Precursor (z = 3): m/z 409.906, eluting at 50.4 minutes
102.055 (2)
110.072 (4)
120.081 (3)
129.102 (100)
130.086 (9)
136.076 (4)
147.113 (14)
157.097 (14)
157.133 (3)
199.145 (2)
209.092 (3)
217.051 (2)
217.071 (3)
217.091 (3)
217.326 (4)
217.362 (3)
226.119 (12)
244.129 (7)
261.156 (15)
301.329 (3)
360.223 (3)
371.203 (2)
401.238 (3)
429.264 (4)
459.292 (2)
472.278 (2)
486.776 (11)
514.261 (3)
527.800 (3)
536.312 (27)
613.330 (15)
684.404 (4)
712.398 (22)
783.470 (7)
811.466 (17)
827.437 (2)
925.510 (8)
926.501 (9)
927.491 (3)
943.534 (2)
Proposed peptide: GVVDRLEVVNK 0.99
Molecular formula: C53H94N16O17; Intensity explained: 61%; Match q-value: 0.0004; From protein: Mitochondrial inner membrane m-AAA protease component AFG3L2 (Afg3l2, Q8JZQ2); Stretches of unproven order: G1-V2, R5-E7
Peaks accounted for: y1 +K (147.113), y2 +N (261.156), y3 +V (360.223), y4 +V (459.292), y7^2+ +RLE (429.264), y8^2+ +D (486.776), y9^2+ +V (536.312), b2 +GV (157.097), y1-NH3 (130.086), y2-NH3 (244.129), y9-NH3^2+ (527.800), a2 (129.102), int. VV (199.145), int. VDR (371.203), int. DRLE (514.261), immonium E (102.055)

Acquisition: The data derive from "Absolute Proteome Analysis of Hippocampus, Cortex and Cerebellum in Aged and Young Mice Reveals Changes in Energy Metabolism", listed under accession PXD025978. Organism: Mus musculus. Recorded for this sample: strain: C57BL/10J; extract: SDS lysate, MED FASP LysC and trypsin digest. Protease for the digest: trypsin. The fragmentation method was HCD, and the measurements were made on Q Exactive HF.